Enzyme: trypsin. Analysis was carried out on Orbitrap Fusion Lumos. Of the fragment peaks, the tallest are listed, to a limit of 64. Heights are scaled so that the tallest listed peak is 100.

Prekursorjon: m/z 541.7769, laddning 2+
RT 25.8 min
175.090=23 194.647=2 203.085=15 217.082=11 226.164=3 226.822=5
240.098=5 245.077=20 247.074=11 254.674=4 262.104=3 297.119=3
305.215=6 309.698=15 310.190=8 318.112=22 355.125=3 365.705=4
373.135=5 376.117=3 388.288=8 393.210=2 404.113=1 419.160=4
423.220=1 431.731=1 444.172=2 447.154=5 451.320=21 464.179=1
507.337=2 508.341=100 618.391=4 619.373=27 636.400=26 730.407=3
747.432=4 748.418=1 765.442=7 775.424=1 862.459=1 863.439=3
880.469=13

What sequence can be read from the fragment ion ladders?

Precursor m/z = 541.7769, charge = 2+, neutral mass = 1081.539 Da.

y ladder (C-terminus first), start = water + proton (19.018):
y1 451.320: +432.302 = K(+304.21)
y2 508.341: +57.021 = G
y3 636.400: +128.059 = Q
y4 765.442: +129.042 = E
y5 880.469: +115.027 = D
The last y ion falls 202.08 short of MH+, which corresponds to perhaps A + M, or D + S, or T + T (order unknown)

b ions, from the N-terminus, starting at a proton (1.007):
b2 203.085: +202.078 = perhaps A + M, or D + S, or T + T (order unknown)
b3 318.112: +115.027 = D
b4 447.154: +129.042 = E
Between the last b ion and the whole peptide (MH+ - H2O): 617.38 = a stretch of undetermined residues

These singly charged ions give only part of the sequence: {202.078}DEQGK[TMTpro].

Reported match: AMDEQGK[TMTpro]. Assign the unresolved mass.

202.078: AM, 202.078 by calculation
The peptide's calculated mass is 1081.540 Da.

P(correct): 99%
Marked peaks: y2 508.341, y3-NH3 619.373, y3 636.400, a2 175.090, b3 318.112, y1 451.320, internal-DE 245.077, b2 203.085, y5 880.469, internal-DE-CO 217.082, internal-MD 247.074, y4 765.442, whole tag 305.215, b4 447.154, internal-DEQ 373.135, y3-H2O 618.391, y4-H2O 747.432, a4 419.160, internal-MDE 376.117, y5-NH3 863.439, internal-DEQ-H2O 355.125, y4-NH3 748.418, y5-H2O 862.459, y5-H2O 2+ 431.731